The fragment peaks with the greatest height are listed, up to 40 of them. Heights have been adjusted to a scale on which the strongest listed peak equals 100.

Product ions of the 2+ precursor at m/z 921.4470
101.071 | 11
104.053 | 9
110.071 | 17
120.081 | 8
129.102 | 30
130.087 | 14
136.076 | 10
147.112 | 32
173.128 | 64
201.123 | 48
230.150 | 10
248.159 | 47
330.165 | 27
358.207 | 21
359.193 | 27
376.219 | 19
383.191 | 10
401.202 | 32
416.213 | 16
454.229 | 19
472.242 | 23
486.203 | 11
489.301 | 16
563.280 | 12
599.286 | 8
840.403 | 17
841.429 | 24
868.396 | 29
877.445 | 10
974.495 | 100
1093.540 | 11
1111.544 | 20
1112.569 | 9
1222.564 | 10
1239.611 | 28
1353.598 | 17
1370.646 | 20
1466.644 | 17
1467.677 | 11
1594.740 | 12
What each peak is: no ion series assigned
Shortlist: unidentified

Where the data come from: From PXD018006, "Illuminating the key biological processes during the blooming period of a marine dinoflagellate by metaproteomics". Organism(s): Prorocentrum donghaiense. Sample conditions: material: cells (field phytoplankton); setting: coastal sea, dinoflagellate bloom area; extract: tryptic peptides, high-pH reversed-phase fraction. Proteins were proteolysed with trypsin. Precursors were fragmented using HCD; instrument: Q Exactive HF.